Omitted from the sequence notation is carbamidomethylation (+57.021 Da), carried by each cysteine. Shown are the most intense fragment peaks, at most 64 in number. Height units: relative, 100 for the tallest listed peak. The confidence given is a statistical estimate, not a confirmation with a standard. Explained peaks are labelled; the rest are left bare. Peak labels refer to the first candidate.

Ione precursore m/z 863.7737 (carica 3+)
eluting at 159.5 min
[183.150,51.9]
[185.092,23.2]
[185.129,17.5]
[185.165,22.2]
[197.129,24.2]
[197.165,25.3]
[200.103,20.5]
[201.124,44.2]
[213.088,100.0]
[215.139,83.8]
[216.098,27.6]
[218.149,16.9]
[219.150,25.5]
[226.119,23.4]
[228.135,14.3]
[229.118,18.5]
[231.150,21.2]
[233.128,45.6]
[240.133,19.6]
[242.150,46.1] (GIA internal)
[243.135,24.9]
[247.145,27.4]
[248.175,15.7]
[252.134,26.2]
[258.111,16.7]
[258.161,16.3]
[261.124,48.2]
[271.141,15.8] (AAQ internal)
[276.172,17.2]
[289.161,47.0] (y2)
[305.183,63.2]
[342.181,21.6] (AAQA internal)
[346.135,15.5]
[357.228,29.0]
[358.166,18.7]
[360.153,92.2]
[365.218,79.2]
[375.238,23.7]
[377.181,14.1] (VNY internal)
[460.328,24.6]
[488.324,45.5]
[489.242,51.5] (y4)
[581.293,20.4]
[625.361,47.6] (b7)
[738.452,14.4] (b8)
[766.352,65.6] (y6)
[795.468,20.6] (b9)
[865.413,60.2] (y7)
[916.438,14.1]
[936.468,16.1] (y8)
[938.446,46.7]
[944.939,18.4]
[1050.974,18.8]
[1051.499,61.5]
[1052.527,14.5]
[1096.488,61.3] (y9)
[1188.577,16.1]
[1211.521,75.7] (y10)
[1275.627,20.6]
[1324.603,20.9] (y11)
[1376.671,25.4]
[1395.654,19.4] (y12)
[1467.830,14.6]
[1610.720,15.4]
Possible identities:
#1 IGIAAQALGISQAALDCAVNYAENR (prob. 0.98)
Modifications: only the fixed ones; Calculated mass: 2588.3017 Da; Mass error: -0.9 ppm; Explained intensity: 29%; Cleavages seen: 12 of 24; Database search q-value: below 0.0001; Protein match: short-chain acyl-CoA dehydrogenase (ACADS, A0ABI7YVI9); Protein positions: 301-325; Observed mass: 2588.299 Da

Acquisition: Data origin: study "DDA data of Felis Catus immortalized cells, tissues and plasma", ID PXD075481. This sample is of Felis catus origin. Tissue homogenized in 8 M urea, reduced (TCEP), alkylated (iodoacetamide), trypsin digested, C18 cleaned; nanoLC DDA on Q Exactive HF, mostly 4 h gradients, three replicate runs per tissue. The protease here was trypsin. Setup: Q Exactive HF, HCD.